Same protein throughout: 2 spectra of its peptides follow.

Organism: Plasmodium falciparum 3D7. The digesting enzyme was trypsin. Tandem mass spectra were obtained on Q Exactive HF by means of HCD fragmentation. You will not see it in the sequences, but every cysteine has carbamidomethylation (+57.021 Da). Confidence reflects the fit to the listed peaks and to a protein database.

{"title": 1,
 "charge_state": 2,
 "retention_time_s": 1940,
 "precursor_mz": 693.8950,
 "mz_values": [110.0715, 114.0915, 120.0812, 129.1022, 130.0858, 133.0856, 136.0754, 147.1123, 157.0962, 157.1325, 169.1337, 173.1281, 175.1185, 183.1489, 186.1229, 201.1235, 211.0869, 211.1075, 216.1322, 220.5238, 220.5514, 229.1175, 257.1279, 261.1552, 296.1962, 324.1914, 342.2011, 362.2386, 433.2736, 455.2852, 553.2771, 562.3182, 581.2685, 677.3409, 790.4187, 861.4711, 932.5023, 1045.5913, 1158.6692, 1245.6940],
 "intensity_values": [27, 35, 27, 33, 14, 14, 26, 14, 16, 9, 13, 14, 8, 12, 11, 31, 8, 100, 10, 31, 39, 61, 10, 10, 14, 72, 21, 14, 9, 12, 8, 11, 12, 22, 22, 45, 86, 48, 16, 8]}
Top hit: (ac)-VSILAAIDEASKK [0.85]
Identified fragments: 147.1123: y1; 362.2386: y3; 433.2736: y4; 562.3182: y5; 677.3409: y6; 861.4711: y8; 932.5023: y9; 1045.5913: y10; 1158.6692: y11; 1245.6940: y12; 229.1175: b2; 342.2011: b3; 455.2852: b4; 129.1022: y1-H2O; 130.0858: y1-NH3; 211.1075: b2-H2O; 324.1914: b3-H2O; 114.0915: a1; 201.1235: a2; 216.1322: int(SK)

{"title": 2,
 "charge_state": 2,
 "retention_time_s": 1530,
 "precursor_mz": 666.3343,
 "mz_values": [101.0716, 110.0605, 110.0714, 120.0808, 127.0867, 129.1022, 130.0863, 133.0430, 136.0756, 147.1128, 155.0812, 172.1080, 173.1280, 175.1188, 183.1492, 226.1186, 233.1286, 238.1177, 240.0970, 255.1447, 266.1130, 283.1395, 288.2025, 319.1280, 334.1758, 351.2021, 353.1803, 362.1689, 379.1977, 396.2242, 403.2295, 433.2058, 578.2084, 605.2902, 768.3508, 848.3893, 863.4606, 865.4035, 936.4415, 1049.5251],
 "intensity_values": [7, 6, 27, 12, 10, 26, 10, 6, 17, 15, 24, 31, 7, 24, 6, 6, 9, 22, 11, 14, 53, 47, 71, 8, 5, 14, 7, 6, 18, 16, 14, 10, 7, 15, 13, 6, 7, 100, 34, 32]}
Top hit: (+26)-QQLAPYSDDLR [0.90]
Identified fragments: 175.1188: y1; 288.2025: y2; 403.2295: y3; 605.2902: y5; 768.3508: y6; 865.4035: y7; 433.2058: y7++; 936.4415: y8; 1049.5251: y9; 155.0812: b1; 283.1395: b2; 396.2242: b3; 266.1130: b2-NH3; 379.1977: b3-NH3; 127.0867: a1; 255.1447: a2; 578.2084: int(PYSDD); 101.0716: immonium Q; 136.0756: immonium Y

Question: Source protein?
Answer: Apolipoprotein A-I (APOA1, P15497, Bos taurus).

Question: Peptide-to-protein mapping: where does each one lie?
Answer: QQLAPYSDDLR (184-194), VSILAAIDEASKK (249-261).

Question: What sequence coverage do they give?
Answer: 24/265 residues (9%).